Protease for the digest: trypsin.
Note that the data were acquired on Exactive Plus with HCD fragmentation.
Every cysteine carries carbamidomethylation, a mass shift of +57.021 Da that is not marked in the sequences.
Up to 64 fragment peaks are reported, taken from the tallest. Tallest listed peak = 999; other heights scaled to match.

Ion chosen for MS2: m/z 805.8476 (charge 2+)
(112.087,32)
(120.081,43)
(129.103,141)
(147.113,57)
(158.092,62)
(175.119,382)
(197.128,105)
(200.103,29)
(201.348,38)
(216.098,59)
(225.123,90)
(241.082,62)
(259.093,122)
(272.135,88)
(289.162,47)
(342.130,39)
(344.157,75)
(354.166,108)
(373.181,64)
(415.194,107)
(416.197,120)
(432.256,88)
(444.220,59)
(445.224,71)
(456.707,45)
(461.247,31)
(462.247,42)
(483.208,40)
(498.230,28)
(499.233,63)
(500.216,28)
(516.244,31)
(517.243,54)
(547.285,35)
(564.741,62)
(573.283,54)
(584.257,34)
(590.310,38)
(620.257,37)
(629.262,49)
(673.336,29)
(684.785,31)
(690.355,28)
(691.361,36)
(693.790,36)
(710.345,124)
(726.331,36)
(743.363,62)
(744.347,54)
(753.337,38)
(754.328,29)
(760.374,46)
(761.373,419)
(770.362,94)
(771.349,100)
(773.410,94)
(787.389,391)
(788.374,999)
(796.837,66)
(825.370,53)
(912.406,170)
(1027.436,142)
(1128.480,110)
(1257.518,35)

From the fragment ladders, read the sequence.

Taking the precursor at m/z 805.8476 with its charge of 2+, we get a neutral mass of 1609.681 Da.

From a start of water plus a proton (19.018), the y ions read from the C-terminal end:
y1 147.113: +128.095 = K
y3 432.256: +285.143 = a gap that fits E + R, or V + W (order open)
y4 547.285: +115.029 = D
y5 710.345: +163.060 = Y
y6 825.370: +115.025 = D
y7 912.406: +87.036 = S
y8 1027.436: +115.030 = D
y9 1128.480: +101.044 = T
y10 1257.518: +129.038 = E
Gap from the last y ion to MH+: 353.17 = a gap (residues unknown)

The b ladder begins at 1.007 (a proton) and is read from the N-terminus:
b? 225.123: +224.116 = a gap (residues unknown)
b? 354.166: +129.043 = E
b? 483.208: +129.042 = E
b? 584.257: +101.049 = T

Reading, N- to C-terminus: [224.116]EETDSDYD[285.143]K (unresolved stretches are given as masses).

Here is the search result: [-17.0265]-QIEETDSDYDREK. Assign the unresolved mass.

The gap of 224.116 is [-17.0265]-QI, calculated 224.116.
The gap of 285.143 is RE, calculated 285.144.
Whole peptide: calculated 1609.674 Da, measured 1609.681.

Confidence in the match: near certain, 99%
What each peak is: 147.113 [y1]; 432.256 [y3]; 547.285 [y4]; 710.345 [y5]; 825.370 [y6]; 912.406 [y7]; 456.707 [y7 2+]; 1027.436 [y8]; 1128.480 [y9]; 564.741 [y9 2+]; 1257.518 [y10]; 629.262 [y10 2+]; 693.790 [y11 2+]; 225.123 [b2]; 354.166 [b3]; 483.208 [b4]; 584.257 [b5]; 129.103 [y1-H2O]; 620.257 [y10-H2O 2+]; 684.785 [y11-H2O 2+]; 197.128 [a2]; 796.837 [parent-H2O 2+]; 112.087 [imm R-NH3]